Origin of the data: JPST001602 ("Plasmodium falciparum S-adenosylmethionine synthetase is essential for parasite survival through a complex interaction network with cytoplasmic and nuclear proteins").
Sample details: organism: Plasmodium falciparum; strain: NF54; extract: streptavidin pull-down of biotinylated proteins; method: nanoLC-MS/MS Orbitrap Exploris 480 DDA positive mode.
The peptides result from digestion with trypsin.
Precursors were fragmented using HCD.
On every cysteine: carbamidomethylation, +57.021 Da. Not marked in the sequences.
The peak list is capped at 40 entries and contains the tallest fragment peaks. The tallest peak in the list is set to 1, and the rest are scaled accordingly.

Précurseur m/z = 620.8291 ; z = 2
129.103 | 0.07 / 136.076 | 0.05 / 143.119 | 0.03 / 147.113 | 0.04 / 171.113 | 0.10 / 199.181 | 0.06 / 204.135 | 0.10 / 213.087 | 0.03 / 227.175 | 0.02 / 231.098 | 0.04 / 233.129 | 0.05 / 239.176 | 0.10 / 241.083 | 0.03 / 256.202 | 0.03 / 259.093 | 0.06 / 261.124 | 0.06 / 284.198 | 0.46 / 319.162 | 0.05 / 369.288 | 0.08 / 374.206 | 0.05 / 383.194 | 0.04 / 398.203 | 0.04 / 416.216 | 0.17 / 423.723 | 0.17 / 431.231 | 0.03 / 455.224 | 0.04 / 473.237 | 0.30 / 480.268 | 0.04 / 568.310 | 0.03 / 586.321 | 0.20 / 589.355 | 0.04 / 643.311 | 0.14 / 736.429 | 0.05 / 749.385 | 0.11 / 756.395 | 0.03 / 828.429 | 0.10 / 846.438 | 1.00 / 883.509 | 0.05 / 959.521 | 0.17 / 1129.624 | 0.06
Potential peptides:
  EEVFFIELSK (0.90)
Modifications: none; Intensity explained: 9%; Cleavages seen: 5 of 9; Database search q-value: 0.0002; Order taken from the database: I6-S9
Assigned peaks:
129.103 y1-H2O
259.093 b2
736.429 y6
883.509 y7
231.098 a2
147.113 y1
589.355 y5
241.083 b2-H2O